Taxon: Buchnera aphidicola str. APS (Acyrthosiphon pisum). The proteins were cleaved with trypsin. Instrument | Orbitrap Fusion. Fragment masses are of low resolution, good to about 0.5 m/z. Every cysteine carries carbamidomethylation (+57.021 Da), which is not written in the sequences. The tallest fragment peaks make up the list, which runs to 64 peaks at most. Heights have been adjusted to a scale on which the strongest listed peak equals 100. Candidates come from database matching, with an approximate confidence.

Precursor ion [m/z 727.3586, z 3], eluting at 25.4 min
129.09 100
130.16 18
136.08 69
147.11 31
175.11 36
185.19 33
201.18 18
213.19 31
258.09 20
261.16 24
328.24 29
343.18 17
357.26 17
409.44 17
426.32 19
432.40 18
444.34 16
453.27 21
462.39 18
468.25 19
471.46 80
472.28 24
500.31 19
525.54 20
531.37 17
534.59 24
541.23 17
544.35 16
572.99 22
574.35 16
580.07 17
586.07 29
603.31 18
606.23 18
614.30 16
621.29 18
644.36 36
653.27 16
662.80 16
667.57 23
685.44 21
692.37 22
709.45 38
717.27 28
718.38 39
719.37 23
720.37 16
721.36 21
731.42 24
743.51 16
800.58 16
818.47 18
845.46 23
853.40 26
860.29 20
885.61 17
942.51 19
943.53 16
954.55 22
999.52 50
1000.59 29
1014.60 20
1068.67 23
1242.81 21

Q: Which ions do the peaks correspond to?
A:
* 147.11 = y1 +K
* 603.31 = y5
* 731.42 = y7 +GA
* 845.46 = y8 +N
* 942.51 = y9 +P
* 999.52 = y10 +G
* 500.31 = y10++
* 860.29 = y16++
* 462.39 = b4
* 453.27 = b8++
* 129.09 = y1-H2O
* 444.34 = b4-H2O or b8-H2O++
* 721.36 = p-H2O+++
* 136.08 = imm(Y)
* 1000.59 = y10 M+1

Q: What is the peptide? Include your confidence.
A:
1) FKGEPCVSYIGPNGAGHYVK (prob. 99%)

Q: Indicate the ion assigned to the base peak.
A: Assignment for m/z 129.09: y1-H2O, i.e. the last residue (K), charge 1+ after loss of water.